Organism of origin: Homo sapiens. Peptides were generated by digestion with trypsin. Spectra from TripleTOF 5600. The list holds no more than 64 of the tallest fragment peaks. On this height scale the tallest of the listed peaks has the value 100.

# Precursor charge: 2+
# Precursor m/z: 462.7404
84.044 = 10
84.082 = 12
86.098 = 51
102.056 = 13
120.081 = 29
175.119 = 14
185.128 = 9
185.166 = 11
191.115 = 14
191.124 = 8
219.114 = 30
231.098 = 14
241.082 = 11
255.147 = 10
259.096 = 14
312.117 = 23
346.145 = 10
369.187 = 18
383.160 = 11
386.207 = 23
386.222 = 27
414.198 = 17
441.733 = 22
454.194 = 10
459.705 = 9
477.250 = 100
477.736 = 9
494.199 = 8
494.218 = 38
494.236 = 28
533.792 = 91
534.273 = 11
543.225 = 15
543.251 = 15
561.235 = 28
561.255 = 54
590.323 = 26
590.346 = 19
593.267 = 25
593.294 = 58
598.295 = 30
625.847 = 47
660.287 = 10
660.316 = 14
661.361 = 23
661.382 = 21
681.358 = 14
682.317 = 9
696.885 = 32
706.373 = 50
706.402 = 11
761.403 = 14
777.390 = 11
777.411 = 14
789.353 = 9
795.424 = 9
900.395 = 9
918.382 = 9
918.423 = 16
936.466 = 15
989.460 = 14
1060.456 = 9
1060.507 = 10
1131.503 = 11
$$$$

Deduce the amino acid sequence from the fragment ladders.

Precursor (2+) at m/z 462.7404: neutral mass 923.466 Da.

y ladder, starting at 19.018 for water plus a proton, read from the C-terminus:
y1 175.119: +156.101 = R
y 494.218: +319.099 = an unread stretch
y 593.294: +99.076 = V
y 706.373: +113.079 = L/I
y 777.411: +71.038 = A
Taking the last y ion from MH+ leaves 147.06 = F

Reading, N- to C-terminus: FALV[gap 319.099]R (unresolved stretches are given as masses). L = Leu or Ile.

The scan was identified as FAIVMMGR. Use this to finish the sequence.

The gap of 319.099 is MMG, calculated 319.102.
Peptide mass: 923.472 Da (calculated).

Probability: 99%
Ions assigned:
m/z 593.29: y5
m/z 86.10: imm. L/I
m/z 706.37: y6
m/z 494.22: y4
m/z 219.11: b2
m/z 120.08: imm. F
m/z 777.41: y7
m/z 175.12: y1
m/z 191.12: a2